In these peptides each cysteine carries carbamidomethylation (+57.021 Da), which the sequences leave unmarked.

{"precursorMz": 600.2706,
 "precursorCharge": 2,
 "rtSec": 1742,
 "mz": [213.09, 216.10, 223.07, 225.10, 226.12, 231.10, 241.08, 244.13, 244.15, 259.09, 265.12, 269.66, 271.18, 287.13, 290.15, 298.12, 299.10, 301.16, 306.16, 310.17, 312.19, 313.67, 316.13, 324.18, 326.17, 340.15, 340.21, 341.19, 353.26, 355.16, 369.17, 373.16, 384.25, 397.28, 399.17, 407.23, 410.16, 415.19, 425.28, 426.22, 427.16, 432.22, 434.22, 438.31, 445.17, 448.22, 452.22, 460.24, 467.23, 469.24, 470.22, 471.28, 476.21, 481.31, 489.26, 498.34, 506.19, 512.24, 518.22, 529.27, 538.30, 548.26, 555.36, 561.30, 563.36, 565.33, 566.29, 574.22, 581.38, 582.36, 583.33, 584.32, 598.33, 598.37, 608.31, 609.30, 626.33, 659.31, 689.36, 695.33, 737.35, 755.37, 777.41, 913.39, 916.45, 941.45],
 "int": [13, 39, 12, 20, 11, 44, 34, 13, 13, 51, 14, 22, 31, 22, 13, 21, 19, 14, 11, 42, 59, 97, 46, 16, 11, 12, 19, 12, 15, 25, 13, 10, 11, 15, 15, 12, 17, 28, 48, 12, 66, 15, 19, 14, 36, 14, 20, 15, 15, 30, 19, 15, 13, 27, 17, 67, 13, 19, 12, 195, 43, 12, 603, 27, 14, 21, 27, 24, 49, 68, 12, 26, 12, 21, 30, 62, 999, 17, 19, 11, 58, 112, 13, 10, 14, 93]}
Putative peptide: EEWEPPQER 0.99
Theoretical neutral mass: 1198.5255 Da; Cleavages seen: 5 of 8; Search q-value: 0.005; Measured neutral mass: 1198.527 Da; Order not fixed by the main ion series: Q7-R9
What each peak is: int PQ 226.12, a2 231.10, b2-H2O 241.08, b2 259.09, y2-NH3 287.13, int EW-H2O 298.12, y5++ 313.67, int EW 316.13, int PQE 355.16, y3-NH3 415.19, b3-H2O 427.16, y3 432.22, b3 445.17, y4-NH3 512.24, y4 529.27, b4 574.22, y5-H2O 608.31, y5-NH3 609.30, y5 626.33, y6-H2O 737.35, y6 755.37, y7 941.45

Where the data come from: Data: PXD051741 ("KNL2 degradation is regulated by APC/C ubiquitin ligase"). Sampled organism(s): Arabidopsis thaliana. The sample: extract: IgG bead affinity purification, in-gel tryptic digest. The protein sample was treated with trypsin for digestion. Measurements were performed with maXis as the instrument.